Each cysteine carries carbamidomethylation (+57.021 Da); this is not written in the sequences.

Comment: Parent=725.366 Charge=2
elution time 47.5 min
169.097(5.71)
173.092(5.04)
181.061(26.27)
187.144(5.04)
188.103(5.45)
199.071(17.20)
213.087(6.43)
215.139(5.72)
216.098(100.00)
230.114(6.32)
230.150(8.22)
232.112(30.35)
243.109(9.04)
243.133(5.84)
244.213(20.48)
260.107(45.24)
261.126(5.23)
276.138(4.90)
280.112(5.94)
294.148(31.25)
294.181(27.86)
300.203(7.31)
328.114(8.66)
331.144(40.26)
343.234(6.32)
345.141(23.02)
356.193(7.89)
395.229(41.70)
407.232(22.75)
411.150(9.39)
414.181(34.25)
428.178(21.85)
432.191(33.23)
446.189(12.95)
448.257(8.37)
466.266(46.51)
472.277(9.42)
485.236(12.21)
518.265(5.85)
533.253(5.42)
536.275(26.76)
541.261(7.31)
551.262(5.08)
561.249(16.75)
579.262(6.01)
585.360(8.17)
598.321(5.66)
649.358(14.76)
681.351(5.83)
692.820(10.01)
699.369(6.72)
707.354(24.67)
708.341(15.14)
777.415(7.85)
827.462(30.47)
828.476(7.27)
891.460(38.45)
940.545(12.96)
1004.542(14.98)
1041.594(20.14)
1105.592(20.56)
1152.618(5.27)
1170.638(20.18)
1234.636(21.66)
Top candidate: SQETINQIEIM(+15.99)K, secure
Calculated mass: 1448.7181 Da | Explained intensity: 50% | Bond coverage: 9 of 11 | Precursor neutral mass: 1448.717 Da
Peak annotations:
a2	188.10
b2-NH3	199.07
b2	216.10
y2-CH4SO	230.15
y2-H2O	276.14
y2	294.15
b3-NH3	328.11
y3-CH4SO	343.23
b3	345.14
internal-INQ	356.19
y3	407.23
b4-H2O	428.18
b4	446.19
y4-CH4SO	472.28
internal-NQIE	485.24
y4-H2O	518.27
y4	536.28
b5-H2O	541.26
y5-CH4SO	585.36
y5	649.36
y6	777.42
y7-CH4SO	827.46
y7	891.46
y8-CH4SO	940.55
y8	1004.54
y9-CH4SO	1041.59
y9	1105.59
y10-CH4SO	1170.64
y10	1234.64

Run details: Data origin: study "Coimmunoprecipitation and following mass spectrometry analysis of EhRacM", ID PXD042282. The sample originates from Entamoeba histolytica HM-1:IMSS. Sample conditions: strain: HM-1:IMSS; material: trophozoites; genotype: empty vector (pEhEx-HA mock); treatment: DSP crosslinking; medium: BIS medium; extract: anti-HA co-immunoprecipitation eluate. Cleavage enzyme: trypsin. Instrument: Orbitrap Fusion Lumos.